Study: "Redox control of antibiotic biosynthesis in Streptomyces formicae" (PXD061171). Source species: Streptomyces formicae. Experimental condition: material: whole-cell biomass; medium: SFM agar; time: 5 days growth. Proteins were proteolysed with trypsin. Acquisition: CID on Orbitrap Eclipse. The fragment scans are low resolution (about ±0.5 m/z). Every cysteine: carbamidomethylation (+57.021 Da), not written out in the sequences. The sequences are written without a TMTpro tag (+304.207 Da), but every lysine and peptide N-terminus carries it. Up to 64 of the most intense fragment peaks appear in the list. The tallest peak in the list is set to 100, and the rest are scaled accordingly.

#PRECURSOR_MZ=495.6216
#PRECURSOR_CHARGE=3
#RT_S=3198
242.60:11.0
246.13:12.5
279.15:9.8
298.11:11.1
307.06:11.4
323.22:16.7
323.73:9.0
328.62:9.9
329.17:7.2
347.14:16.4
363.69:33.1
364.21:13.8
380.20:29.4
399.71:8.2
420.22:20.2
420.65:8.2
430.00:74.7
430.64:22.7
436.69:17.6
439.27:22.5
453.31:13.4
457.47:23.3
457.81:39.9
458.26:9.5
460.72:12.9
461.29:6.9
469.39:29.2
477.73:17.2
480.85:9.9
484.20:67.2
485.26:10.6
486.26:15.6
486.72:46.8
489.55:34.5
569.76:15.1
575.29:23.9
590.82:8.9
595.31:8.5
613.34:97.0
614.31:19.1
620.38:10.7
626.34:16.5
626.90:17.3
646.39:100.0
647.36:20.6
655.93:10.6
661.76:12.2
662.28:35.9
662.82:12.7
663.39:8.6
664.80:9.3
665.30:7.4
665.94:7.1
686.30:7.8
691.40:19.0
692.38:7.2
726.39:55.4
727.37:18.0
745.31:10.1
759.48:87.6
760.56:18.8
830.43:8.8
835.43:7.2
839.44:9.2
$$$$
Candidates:
1) GVGGALIEHTAR: 0.99
Formula: C58[13C]7H110N18[15N]2O19 | Intensity explained: 53% | Organism: Streptomyces formicae | Precursor neutral mass: 1483.843 Da | Residues whose order the peaks leave open: G1-V2, E8-H9
Fragment matches:
  246.13 y2
  347.14 y3
  613.34 y5
  726.39 y6
  363.69 y6++
  839.44 y7
  420.22 y7++
  461.29 b2
  575.29 b4
  646.39 b5
  759.48 b6
  380.20 b6++
  436.69 b7++
  569.76 b9++
  620.38 b10++
  655.93 b11++
  329.17 y3-H2O
  595.31 y5-H2O
  484.20 y4 or y9++
  489.55 p-H2O+++
  614.31 y5 isotope
  647.36 b5 isotope
  727.37 y6 isotope
  760.56 b6 isotope